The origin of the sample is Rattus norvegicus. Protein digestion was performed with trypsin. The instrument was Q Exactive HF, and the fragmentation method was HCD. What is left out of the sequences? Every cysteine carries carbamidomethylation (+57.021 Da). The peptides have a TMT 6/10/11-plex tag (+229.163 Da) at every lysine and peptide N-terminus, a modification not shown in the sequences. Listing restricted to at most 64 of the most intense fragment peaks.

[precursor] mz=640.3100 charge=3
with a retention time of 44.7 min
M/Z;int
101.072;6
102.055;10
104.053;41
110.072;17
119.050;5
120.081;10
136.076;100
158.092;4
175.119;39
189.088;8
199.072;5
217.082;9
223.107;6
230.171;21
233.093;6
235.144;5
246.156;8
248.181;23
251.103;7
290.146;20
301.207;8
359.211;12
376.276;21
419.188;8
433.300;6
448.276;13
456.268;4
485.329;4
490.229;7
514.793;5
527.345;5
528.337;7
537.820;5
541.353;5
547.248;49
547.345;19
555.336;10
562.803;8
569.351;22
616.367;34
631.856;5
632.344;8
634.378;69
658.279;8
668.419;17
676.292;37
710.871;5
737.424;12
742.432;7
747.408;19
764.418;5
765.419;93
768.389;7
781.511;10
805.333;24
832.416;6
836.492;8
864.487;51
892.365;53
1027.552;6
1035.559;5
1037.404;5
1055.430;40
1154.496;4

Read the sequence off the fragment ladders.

The uncharged mass of the precursor at m/z 640.3100 (3+) is 1917.908 Da.

y series | from C-terminus | start H2O + H+ (19.018):
y1 175.119: +156.101 = R
y2 290.146: +115.027 = D
y3 419.188: +129.042 = E
y4 490.229: +71.041 = A
y5 547.248: +57.019 = G
y6 676.292: +129.044 = E
y7 805.333: +129.041 = E
y8 892.365: +87.032 = S
y9 1055.430: +163.065 = Y
y10 1154.496: +99.066 = V
Last y ion to whole peptide (MH+): 764.42 = residues left unassigned

b series from the N-terminal end, starting value H+ (1.007):
b1 301.207: +300.200 = A with the terminal +229.16
b2 448.276: +147.069 = F
b3 547.345: +99.069 = V
b4 634.378: +87.033 = S
b5 765.419: +131.041 = M
b6 864.487: +99.068 = V
b7 1027.552: +163.065 = Y

The spectrum matches AFVSMVYSEEGAEDR, whose calculated mass is 1917.898 Da.

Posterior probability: 0.99
What each peak is: 175.119 -> y1, 290.146 -> y2, 419.188 -> y3, 490.229 -> y4, 547.248 -> y5, 676.292 -> y6, 805.333 -> y7, 892.365 -> y8, 1055.430 -> y9, 1154.496 -> y10, 301.207 -> b1, 448.276 -> b2, 547.345 -> b3, 634.378 -> b4, 765.419 -> b5, 864.487 -> b6, 1027.552 -> b7, 158.092 -> y1-17, 658.279 -> y6-18, 616.367 -> b4-18, 747.408 -> b5-18, 737.424 -> a5, 836.492 -> a6, 189.088 -> internal-SE-28, 199.072 -> internal-SE-18, 217.082 -> internal-SE, 223.107 -> internal-YS-28, 233.093 -> internal-YS-18, 251.103 -> internal-YS, 102.055 -> immonium E, 104.053 -> immonium M, 120.081 -> immonium F, 136.076 -> immonium Y, 230.171 -> whole tag